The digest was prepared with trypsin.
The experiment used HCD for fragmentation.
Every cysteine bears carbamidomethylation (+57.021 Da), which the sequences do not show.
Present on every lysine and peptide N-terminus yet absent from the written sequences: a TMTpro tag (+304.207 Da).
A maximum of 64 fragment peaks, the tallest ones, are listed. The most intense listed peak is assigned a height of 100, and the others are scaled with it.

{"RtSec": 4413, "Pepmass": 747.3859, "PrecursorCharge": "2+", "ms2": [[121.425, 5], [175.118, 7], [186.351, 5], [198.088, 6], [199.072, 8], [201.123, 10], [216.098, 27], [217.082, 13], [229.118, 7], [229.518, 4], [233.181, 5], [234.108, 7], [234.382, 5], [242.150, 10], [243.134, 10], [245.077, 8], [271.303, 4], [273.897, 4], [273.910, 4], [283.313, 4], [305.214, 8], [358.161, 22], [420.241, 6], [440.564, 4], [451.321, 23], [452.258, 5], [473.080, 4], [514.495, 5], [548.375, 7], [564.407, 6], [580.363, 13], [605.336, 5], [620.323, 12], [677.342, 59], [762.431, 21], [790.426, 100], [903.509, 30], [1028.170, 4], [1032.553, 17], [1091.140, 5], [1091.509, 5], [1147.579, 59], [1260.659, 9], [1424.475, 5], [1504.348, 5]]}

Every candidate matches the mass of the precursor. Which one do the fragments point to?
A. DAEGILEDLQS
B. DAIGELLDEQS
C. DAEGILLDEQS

Answer: A

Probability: 99%
Ion assignments: 790.426 is b5, 677.342 is b4, 1147.579 is b8, 903.509 is b6, 216.098 is y2-18, 358.161 is int. LED, 762.431 is a5, 1032.553 is b7, 217.082 is y2-17, 620.323 is b3, 243.134 is int. LE, 242.150 is int. LQ, 201.123 is int. DL-28, 1260.659 is b9, 245.077 is int. ED, 305.214 is whole tag, 234.108 is y2, 229.118 is int. DL, 420.241 is b1